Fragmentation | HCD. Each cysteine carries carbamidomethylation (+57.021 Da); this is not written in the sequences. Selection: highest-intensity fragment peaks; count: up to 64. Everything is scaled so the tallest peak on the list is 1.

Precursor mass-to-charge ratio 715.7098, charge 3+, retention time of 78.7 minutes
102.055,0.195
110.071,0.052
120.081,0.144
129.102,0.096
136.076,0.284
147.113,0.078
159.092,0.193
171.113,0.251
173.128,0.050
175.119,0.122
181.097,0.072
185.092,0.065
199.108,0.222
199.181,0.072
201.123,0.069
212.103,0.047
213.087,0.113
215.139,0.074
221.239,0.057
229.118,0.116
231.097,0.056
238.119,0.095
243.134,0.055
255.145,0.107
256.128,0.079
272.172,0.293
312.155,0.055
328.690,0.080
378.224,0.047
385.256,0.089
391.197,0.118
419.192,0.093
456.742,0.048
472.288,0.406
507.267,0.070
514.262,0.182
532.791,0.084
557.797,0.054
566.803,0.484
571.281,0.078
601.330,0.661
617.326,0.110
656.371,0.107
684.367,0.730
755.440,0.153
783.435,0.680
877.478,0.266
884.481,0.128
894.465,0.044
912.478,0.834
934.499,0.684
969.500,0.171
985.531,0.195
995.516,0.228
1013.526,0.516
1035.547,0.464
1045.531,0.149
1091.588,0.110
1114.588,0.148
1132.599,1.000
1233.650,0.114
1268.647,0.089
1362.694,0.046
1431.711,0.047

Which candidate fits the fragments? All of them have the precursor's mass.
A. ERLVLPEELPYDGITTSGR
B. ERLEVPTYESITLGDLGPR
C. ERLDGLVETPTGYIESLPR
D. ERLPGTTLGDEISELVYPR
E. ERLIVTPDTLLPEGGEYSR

ERLDGLVETPTGYIESLPR (C). The b and y ion matches total 1 for A, 2 for B, 23 for C, 2 for D and 1 for E.

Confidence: secure, 99%
Ions assigned: a1 = 102.055; imm(Y) = 136.076; internal-GL = 171.113; internal-SL-CO = 173.128; y1 = 175.119; internal-TP-H2O = 181.097; internal-TP = 199.108; internal-SL = 201.123; internal-ET-H2O = 213.087; internal-IE-CO = 215.139; internal-LD = 229.118; internal-ET = 231.097; internal-PTG-H2O = 238.119; internal-IE = 243.134; y2-NH3 = 255.145; internal-PTG = 256.128; y2 = 272.172; y3 = 385.256; internal-PTGY = 419.192; b8^2 = 456.742; y4 = 472.288; b9^2 = 507.267; b4 = 514.262; y10-H2O^2 = 557.797; y10^2 = 566.803; b5 = 571.281; y5 = 601.330; y11^2 = 617.326; a6 = 656.371; b6 = 684.367; a7 = 755.440; b7 = 783.435; y7 = 877.478; a8 = 884.481; b8-H2O = 894.465; b8 = 912.478; y8 = 934.499; a9 = 985.531; b9-H2O = 995.516; b9 = 1013.526; y9 = 1035.547; y10-H2O = 1114.588; y10 = 1132.599; y11 = 1233.650; b12 = 1268.647; y12 = 1362.694; b13 = 1431.711